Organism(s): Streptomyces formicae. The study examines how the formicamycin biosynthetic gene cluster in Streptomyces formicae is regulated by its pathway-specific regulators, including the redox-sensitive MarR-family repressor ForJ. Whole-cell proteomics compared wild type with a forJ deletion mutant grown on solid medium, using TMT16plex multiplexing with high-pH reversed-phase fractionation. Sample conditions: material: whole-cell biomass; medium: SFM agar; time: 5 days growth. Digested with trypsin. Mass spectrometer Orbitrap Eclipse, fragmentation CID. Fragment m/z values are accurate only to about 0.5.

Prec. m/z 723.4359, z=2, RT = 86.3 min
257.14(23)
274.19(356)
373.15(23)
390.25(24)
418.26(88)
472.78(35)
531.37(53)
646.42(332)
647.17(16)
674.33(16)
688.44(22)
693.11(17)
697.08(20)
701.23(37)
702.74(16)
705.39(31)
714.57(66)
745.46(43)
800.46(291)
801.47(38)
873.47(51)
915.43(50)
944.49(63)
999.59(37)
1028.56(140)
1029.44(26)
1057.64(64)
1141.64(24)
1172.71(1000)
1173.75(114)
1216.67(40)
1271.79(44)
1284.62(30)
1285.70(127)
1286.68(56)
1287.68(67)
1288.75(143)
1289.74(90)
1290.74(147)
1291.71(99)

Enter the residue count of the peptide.
Length: 10 residues.

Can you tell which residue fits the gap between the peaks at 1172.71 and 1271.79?
With a residue mass of 99.07, valine (V) matches the gap of 99.08.

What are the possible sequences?
(tmtpro)-LLDVQALDVR [99%]

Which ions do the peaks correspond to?
1172.71 (b8); 274.19 (y2); 646.42 (b3); 800.46 (y7); 1028.56 (y9); 1173.75 (b8 M+1); 418.26 (b1); 714.57 (parent-H2O++); 1057.64 (b7); 944.49 (b6); 531.37 (b2); 873.47 (b5); 915.43 (y8); 1271.79 (b9); 745.46 (b4); 801.47 (y7 M+1); 1029.44 (y9 M+1); 390.25 (a1); 257.14 (y2-NH3)

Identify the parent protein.
C4-type zinc ribbon domain-containing protein (J4032_28065, A0ABY3WZ57), residues 11 to 20.

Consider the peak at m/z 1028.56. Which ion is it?
m/z 1028.56 = y9; the last 9 residues (LDVQALDVR), charge 1+.